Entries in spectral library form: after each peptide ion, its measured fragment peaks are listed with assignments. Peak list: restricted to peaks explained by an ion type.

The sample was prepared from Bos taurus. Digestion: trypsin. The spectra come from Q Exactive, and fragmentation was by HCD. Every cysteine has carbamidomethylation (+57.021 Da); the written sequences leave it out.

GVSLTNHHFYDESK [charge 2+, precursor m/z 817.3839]
```
1400.6256 <264> "b12"
1277.5594 <419> "y10"
1271.5845 <442> "b11"
1176.5188 <280> "y9"
1156.5444 <210> "b10"
1062.4628 <350> "y8"
993.4879 <328> "b9"
925.4056 <538> "y7"
846.4226 <193> "b8"
808.8749 <1000> "p-NH3^2"
808.3793 <681> "p-H2O^2"
788.3489 <341> "y6"
744.8325 <166> "b13^2 isotope"
744.3334 <146> "b13^2"
739.3386 <481> "y12^2"
735.3248 <157> "b13-H2O^2"
730.8204 <133> "y12-NH3^2"
730.3293 <134> "y12-H2O^2"
709.3687 <248> "b7"
700.8148 <238> "b12^2"
696.3230 <205> "y11^2 isotope"
695.8210 <181> "y11^2"
692.3037 <87> "b12-NH3^2"
681.3691 <135> "a7"
641.2715 <358> "y5"
639.2820 <275> "y10^2"
636.3000 <221> "b11^2"
478.2168 <344> "y4"
363.1868 <309> "y3"
345.1780 <361> "y3-H2O"
339.2021 <140> "b4-H2O"
244.1302 <260> "b3"
234.1448 <714> "y2"
226.1184 <142> "b3-H2O"
216.1383 <144> "a3"
201.1236 <112> "int(SL)"
173.1281 <99> "int(SL-CO)"
157.0968 <168> "b2"
147.1126 <290> "y1"
```
Reliability: very high